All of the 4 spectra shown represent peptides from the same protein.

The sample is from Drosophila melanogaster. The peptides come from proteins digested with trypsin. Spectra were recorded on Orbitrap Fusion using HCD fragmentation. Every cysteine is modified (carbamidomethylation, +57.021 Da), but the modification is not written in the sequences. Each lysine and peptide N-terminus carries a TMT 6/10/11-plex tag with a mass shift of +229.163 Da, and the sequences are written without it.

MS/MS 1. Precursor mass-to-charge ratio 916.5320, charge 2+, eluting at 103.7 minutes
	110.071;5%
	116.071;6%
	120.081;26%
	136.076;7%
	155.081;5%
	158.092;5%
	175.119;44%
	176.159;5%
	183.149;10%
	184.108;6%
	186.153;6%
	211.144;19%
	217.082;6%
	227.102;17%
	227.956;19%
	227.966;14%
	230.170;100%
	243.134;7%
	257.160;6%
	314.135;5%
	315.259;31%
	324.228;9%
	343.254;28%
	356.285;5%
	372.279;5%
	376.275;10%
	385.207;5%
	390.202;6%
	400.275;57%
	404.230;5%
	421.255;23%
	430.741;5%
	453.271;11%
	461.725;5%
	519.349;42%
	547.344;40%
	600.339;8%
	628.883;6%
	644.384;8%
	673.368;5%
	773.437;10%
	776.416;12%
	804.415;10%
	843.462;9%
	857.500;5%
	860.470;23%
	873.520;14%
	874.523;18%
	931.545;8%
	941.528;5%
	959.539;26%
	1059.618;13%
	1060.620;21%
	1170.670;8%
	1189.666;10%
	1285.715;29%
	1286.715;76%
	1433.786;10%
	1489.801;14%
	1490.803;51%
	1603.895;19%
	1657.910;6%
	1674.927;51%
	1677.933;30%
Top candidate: LGFPESVPLLEFVR, probability 99%
Interpreted peaks:
	110.071;5% n/a
	116.071;6% n/a
	120.081;26% Imm-F
	136.076;7% n/a
	155.081;5% n/a
	158.092;5% y1-NH3
	175.119;44% y1
	176.159;5% n/a
	183.149;10% int PL-CO
	184.108;6% n/a
	186.153;6% n/a
	211.144;19% int PL
	217.082;6% int ES
	227.102;17% int PE
	227.956;19% n/a
	227.966;14% n/a
	230.170;100% cleaved tag
	243.134;7% int LE
	257.160;6% y2-NH3
	314.135;5% int PES
	315.259;31% a1
	324.228;9% int PLL
	343.254;28% b1
	356.285;5% n/a
	372.279;5% a2
	376.275;10% n/a
	385.207;5% n/a
	390.202;6% int LEF
	400.275;57% b2
	404.230;5% y3-NH3
	421.255;23% y3
	430.741;5% n/a
	453.271;11% int PLLE
	461.725;5% n/a
	519.349;42% a3
	547.344;40% b3
	600.339;8% int PLLEF
	628.883;6% n/a
	644.384;8% n/a
	673.368;5% n/a
	773.437;10% b5
	776.416;12% n/a
	804.415;10% n/a
	843.462;9% n/a
	857.500;5% n/a
	860.470;23% b6
	873.520;14% y7
	874.523;18% n/a
	931.545;8% a7
	941.528;5% b7-H2O
	959.539;26% b7
	1059.618;13% y9
	1060.620;21% n/a
	1170.670;8% n/a
	1189.666;10% n/a
	1285.715;29% y11
	1286.715;76% n/a
	1433.786;10% n/a
	1489.801;14% y13
	1490.803;51% n/a
	1603.895;19% n/a
	1657.910;6% n/a
	1674.927;51% n/a
	1677.933;30% n/a

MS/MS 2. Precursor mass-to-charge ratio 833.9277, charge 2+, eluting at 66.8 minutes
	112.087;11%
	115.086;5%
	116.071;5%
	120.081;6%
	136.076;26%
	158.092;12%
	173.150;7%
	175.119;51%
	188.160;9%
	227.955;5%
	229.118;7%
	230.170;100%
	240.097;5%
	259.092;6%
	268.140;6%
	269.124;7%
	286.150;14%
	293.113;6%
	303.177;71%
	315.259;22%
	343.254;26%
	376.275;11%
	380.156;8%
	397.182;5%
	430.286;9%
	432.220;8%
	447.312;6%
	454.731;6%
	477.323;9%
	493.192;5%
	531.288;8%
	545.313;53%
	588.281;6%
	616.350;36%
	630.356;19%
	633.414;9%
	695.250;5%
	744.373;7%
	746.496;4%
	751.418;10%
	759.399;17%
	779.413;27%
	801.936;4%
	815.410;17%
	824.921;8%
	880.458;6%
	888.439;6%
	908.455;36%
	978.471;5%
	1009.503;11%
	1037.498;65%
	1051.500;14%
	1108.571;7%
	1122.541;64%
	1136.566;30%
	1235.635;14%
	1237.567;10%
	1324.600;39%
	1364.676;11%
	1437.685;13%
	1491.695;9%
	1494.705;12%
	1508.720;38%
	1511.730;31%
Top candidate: LSDAYEEVVEQR, probability 99%
Interpreted peaks:
	112.087;11% Imm-R-NH3
	115.086;5% n/a
	116.071;5% n/a
	120.081;6% n/a
	136.076;26% Imm-Y
	158.092;12% y1-NH3
	173.150;7% n/a
	175.119;51% y1
	188.160;9% n/a
	227.955;5% n/a
	229.118;7% int EV
	230.170;100% cleaved tag
	240.097;5% n/a
	259.092;6% int EE
	268.140;6% n/a
	269.124;7% n/a
	286.150;14% y2-NH3
	293.113;6% int YE
	303.177;71% y2
	315.259;22% a1
	343.254;26% b1
	376.275;11% n/a
	380.156;8% n/a
	397.182;5% n/a
	430.286;9% b2
	432.220;8% y3
	447.312;6% n/a
	454.731;6% n/a
	477.323;9% n/a
	493.192;5% int AYEE
	531.288;8% y4
	545.313;53% b3
	588.281;6% n/a
	616.350;36% b4
	630.356;19% y5
	633.414;9% n/a
	695.250;5% n/a
	744.373;7% n/a
	746.496;4% n/a
	751.418;10% a5
	759.399;17% y6
	779.413;27% b5
	801.936;4% n/a
	815.410;17% n/a
	824.921;8% p-H2O 2+
	880.458;6% a6
	888.439;6% y7
	908.455;36% b6
	978.471;5% n/a
	1009.503;11% a7
	1037.498;65% b7
	1051.500;14% y8
	1108.571;7% a8
	1122.541;64% y9
	1136.566;30% b8
	1235.635;14% b9
	1237.567;10% y10
	1324.600;39% y11
	1364.676;11% b10
	1437.685;13% n/a
	1491.695;9% n/a
	1494.705;12% n/a
	1508.720;38% n/a
	1511.730;31% n/a

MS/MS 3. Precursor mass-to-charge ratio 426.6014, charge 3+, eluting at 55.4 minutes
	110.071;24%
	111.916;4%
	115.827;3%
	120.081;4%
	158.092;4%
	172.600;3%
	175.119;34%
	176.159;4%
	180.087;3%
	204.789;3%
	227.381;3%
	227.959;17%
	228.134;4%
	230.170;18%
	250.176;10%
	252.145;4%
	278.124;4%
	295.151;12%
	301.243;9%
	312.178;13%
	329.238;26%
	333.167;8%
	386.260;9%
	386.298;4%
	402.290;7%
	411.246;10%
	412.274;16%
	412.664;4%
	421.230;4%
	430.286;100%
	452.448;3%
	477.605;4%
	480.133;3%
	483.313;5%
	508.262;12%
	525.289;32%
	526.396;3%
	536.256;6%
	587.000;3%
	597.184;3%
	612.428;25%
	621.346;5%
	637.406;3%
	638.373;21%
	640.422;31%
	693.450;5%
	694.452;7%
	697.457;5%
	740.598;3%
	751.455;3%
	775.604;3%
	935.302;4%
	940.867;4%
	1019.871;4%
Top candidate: VTPLLNVHR, probability 99%
Interpreted peaks:
	110.071;24% Imm-H
	111.916;4% n/a
	115.827;3% n/a
	120.081;4% n/a
	158.092;4% y1-NH3
	172.600;3% n/a
	175.119;34% y1
	176.159;4% n/a
	180.087;3% n/a
	204.789;3% n/a
	227.381;3% n/a
	227.959;17% n/a
	228.134;4% int LN
	230.170;18% cleaved tag
	250.176;10% n/a
	252.145;4% n/a
	278.124;4% n/a
	295.151;12% y2-NH3
	301.243;9% a1
	312.178;13% y2
	329.238;26% b1
	333.167;8% n/a
	386.260;9% n/a
	386.298;4% n/a
	402.290;7% a2
	411.246;10% y3
	412.274;16% b2-H2O
	412.664;4% n/a
	421.230;4% n/a
	430.286;100% b2
	452.448;3% n/a
	477.605;4% n/a
	480.133;3% n/a
	483.313;5% n/a
	508.262;12% y4-NH3
	525.289;32% y4
	526.396;3% n/a
	536.256;6% n/a
	587.000;3% n/a
	597.184;3% n/a
	612.428;25% a4
	621.346;5% y5-NH3
	637.406;3% n/a
	638.373;21% y5
	640.422;31% b4
	693.450;5% n/a
	694.452;7% n/a
	697.457;5% n/a
	740.598;3% n/a
	751.455;3% y6
	775.604;3% n/a
	935.302;4% n/a
	940.867;4% n/a
	1019.871;4% n/a

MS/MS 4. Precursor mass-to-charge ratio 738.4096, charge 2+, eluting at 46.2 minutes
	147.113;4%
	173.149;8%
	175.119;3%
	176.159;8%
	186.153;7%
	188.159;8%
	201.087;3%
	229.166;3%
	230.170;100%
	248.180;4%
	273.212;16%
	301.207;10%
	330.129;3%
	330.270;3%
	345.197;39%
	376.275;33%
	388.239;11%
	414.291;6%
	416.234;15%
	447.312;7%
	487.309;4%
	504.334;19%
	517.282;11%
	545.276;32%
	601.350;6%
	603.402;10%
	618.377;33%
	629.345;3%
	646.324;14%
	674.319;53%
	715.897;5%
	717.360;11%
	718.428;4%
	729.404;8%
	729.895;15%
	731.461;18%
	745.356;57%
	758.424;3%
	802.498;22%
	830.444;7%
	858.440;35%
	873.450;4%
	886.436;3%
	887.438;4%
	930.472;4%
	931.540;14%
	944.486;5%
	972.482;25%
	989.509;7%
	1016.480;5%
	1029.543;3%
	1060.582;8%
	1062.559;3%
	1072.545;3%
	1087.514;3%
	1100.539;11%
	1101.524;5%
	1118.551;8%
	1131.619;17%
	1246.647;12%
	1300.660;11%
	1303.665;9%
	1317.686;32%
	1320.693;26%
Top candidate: DAEEALNQK, probability 99%
Interpreted peaks:
	147.113;4% n/a
	173.149;8% n/a
	175.119;3% n/a
	176.159;8% n/a
	186.153;7% n/a
	188.159;8% n/a
	201.087;3% int AE
	229.166;3% n/a
	230.170;100% cleaved tag
	248.180;4% n/a
	273.212;16% n/a
	301.207;10% n/a
	330.129;3% int AEE
	330.270;3% n/a
	345.197;39% b1
	376.275;33% y1
	388.239;11% a2
	414.291;6% n/a
	416.234;15% b2
	447.312;7% n/a
	487.309;4% y2-NH3
	504.334;19% y2
	517.282;11% a3
	545.276;32% b3
	601.350;6% y3-NH3
	603.402;10% n/a
	618.377;33% y3
	629.345;3% n/a
	646.324;14% a4
	674.319;53% b4
	715.897;5% n/a
	717.360;11% a5
	718.428;4% n/a
	729.404;8% p-H2O 2+
	729.895;15% p-NH3 2+
	731.461;18% y4
	745.356;57% b5
	758.424;3% n/a
	802.498;22% y5
	830.444;7% a6
	858.440;35% b6
	873.450;4% n/a
	886.436;3% n/a
	887.438;4% n/a
	930.472;4% n/a
	931.540;14% y6
	944.486;5% a7
	972.482;25% b7
	989.509;7% n/a
	1016.480;5% n/a
	1029.543;3% n/a
	1060.582;8% y7
	1062.559;3% n/a
	1072.545;3% a8
	1087.514;3% n/a
	1100.539;11% b8
	1101.524;5% n/a
	1118.551;8% n/a
	1131.619;17% y8
	1246.647;12% n/a
	1300.660;11% n/a
	1303.665;9% n/a
	1317.686;32% n/a
	1320.693;26% n/a

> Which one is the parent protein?
Myosin heavy chain-like, isoform B (Mhcl, Q8INC3).